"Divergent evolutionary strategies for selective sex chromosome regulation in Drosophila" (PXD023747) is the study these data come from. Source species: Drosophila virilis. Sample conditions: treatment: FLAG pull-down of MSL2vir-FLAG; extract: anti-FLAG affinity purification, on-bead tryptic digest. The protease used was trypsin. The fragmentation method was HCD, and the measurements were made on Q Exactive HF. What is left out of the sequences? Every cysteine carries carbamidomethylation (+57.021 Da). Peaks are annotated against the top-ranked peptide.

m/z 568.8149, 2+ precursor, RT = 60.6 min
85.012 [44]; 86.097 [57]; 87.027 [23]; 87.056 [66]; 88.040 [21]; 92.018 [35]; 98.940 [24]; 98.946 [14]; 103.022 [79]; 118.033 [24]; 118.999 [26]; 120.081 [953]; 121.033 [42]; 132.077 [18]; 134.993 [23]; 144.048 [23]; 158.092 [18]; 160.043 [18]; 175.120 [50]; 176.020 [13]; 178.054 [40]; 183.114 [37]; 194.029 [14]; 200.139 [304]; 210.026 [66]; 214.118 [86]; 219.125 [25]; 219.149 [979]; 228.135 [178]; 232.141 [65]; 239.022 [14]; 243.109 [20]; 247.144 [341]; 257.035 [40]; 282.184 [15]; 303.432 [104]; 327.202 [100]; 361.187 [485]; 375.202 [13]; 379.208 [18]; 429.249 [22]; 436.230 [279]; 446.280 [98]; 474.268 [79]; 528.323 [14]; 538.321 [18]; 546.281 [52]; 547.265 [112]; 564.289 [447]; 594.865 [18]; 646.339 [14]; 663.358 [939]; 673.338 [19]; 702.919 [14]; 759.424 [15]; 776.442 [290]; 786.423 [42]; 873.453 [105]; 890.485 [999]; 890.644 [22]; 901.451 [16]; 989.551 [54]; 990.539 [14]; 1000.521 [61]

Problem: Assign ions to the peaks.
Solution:
immonium L/I 86.097
immonium N 87.056
immonium F 120.081
y1-NH3 158.092
y1 175.120
int. NI-CO 200.139
int. VN 214.118
a2 219.149
int. NI 228.135
y2 232.141
b2 247.144
int. VNI 327.202
b3 361.187
y3 379.208
y4 436.230
b4 474.268
y5-NH3 547.265
y5 564.289
y6 663.358
y7 776.442
y8-NH3 873.453
y8 890.485
y9 989.551

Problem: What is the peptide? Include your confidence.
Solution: FVNIVQGFGR (confidence 99%)

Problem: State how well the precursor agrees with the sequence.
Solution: Calculation gives m/z 568.8142, hence an error of +1.2 ppm.

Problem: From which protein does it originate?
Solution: Ubiquitin-like domain-containing protein (Dvir\GJ22957, B4LWJ4), residues 114 to 123.

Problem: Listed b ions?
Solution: b2, b3 and b4.